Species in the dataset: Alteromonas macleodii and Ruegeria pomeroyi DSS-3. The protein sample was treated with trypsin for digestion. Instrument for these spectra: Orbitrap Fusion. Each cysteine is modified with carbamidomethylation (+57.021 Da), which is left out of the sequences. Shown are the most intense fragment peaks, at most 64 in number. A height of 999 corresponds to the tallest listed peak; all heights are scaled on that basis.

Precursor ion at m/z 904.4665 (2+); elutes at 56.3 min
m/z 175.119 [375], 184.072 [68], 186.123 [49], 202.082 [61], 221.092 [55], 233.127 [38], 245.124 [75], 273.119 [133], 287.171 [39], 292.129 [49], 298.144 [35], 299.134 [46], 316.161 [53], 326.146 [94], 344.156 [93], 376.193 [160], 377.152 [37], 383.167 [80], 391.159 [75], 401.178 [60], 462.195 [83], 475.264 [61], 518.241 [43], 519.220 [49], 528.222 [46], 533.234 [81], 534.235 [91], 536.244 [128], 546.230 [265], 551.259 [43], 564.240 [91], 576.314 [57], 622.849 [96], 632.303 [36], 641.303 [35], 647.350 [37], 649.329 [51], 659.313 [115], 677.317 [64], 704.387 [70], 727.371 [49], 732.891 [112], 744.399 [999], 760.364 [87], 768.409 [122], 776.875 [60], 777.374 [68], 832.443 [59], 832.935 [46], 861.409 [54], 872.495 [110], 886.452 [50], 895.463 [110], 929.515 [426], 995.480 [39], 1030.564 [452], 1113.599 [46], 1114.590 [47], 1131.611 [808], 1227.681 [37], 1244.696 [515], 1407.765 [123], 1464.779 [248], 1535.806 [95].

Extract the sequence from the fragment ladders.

The precursor m/z of 904.4665 at charge 2+ translates to a neutral mass of 1806.918 Da.

y ladder from the C-terminus, baseline water + proton = 19.018:
y1 175.119: +156.101 = R
y3 376.193: +201.074 = a gap that may be N + S (this step gives no order)
y4 475.264: +99.071 = V
y5 576.314: +101.050 = T
y6 647.350: +71.036 = A
y7 744.399: +97.049 = P
y8 872.495: +128.096 = K
y9 929.515: +57.020 = G
y10 1030.564: +101.049 = T
y11 1131.611: +101.047 = T
y12 1244.696: +113.085 = L/I
y13 1407.765: +163.069 = Y
y14 1464.779: +57.014 = G
y15 1535.806: +71.027 = A
Gap from the last y ion to MH+: 272.12 = a gap, not read here

The b series is read from the N-terminus and starts from a proton (1.007):
b? 202.082: +201.075 = a gap that may be N + S (this step gives no order)
b? 273.119: +71.037 = A
b? 344.156: +71.037 = A
b? 401.178: +57.022 = G
b? 564.240: +163.062 = Y
b? 677.317: +113.077 = L/I

From these steps alone: [201.075 Da]AAGYLTTGKPATV[201.074 Da]R. Mass does not tell L from I, so L stands for either.

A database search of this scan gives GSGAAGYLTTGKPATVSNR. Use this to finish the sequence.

Gap 201.075 -> GSG (201.075)
Gap 201.074 -> SN (201.075)
The peptide's calculated mass is 1806.922 Da.

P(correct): 99%
Peak labels: y1+ (175.119), b3-H2O+ (184.072), internal GK (186.123), b3+ (202.082), internal GY (221.092), a4+ (245.124), b4+ (273.119), internal TGK (287.171), internal AGY (292.129), a5+ (316.161), b5-H2O+ (326.146), b5+ (344.156), y3+ (376.193), b6-H2O+ (383.167), b6+ (401.178), y4+ (475.264), a7+ (536.244), b7-H2O+ (546.230), b7+ (564.240), y5+ (576.314), y12++ (622.849), y6+ (647.350), a8+ (649.329), b8-H2O+ (659.313), b8+ (677.317), y13++ (704.387), y7-NH3+ (727.371), y14++ (732.891), y7+ (744.399), b9-H2O+ (760.364), y15++ (768.409), y17++ (832.443), b10-H2O+ (861.409), y8+ (872.495), parent-H2O++ (895.463), y9+ (929.515), y10+ (1030.564), y11-H2O+ (1113.599), y11-NH3+ (1114.590), y11+ (1131.611), y12-NH3+ (1227.681), y12+ (1244.696), y13+ (1407.765), y14+ (1464.779), y15+ (1535.806)